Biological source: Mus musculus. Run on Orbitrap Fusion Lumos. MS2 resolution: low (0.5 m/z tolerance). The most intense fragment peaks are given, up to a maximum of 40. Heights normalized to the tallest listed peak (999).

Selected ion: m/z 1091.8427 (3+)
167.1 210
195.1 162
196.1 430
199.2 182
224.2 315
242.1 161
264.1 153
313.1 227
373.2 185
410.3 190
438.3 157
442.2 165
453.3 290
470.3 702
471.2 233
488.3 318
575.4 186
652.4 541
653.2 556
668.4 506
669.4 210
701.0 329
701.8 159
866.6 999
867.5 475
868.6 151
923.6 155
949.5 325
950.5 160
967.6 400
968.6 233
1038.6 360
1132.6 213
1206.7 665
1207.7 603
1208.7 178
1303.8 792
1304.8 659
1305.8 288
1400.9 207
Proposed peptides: unassigned
Precursor neutral mass: 3272.506 Da